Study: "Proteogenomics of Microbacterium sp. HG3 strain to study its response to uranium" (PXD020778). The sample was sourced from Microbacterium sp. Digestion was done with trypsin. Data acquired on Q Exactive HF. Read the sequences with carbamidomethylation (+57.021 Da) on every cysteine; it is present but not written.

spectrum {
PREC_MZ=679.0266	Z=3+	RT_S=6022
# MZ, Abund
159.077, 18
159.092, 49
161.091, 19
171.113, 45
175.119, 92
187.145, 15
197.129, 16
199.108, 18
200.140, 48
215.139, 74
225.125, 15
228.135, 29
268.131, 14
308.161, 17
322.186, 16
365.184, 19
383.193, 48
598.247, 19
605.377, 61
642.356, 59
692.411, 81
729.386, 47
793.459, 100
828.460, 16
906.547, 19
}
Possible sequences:
1. ELTGLPTSDGGTLTSGLLFR	90%
PTMs: none; Elemental formula: C89H147N23O31; Mass error: -2.6 ppm; Cleavages seen: 6 of 19; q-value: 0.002
Peaks accounted for:
mz,ion
159.077,internal TG
171.113,internal GL
175.119,y1
199.108,internal PT
215.139,a2
225.125,b2-H2O
322.186,y2
383.193,b4-H2O
605.377,y5
692.411,y6
793.459,y7
906.547,y8